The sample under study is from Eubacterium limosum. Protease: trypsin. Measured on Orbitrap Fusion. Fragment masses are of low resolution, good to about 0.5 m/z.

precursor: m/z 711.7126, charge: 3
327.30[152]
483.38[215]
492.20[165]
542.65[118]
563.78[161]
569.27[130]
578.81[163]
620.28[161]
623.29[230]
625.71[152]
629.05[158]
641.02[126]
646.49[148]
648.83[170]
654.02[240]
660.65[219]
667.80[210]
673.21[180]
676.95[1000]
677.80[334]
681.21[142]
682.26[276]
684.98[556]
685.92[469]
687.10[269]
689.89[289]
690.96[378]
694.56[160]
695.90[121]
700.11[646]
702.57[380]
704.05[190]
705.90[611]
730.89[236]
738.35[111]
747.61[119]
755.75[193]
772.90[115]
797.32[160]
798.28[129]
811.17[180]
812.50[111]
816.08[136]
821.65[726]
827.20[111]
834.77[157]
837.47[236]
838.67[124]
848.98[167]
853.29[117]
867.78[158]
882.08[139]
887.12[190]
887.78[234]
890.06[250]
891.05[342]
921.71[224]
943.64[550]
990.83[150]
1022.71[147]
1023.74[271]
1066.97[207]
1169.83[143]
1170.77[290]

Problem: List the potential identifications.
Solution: PGSIHPHTHFTAQVYVLTK, probability 99%

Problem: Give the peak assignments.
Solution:
b5: 492.20
y5: 623.29
y11++: 654.02
y17+++: 660.65
precursor-H2O+++: 705.90
y13++: 772.90
y14++: 821.65
b15++: 837.47
b16++: 887.12
y15++: 890.06
y8: 921.71
b17++: 943.64
y9: 1022.71
y10: 1169.83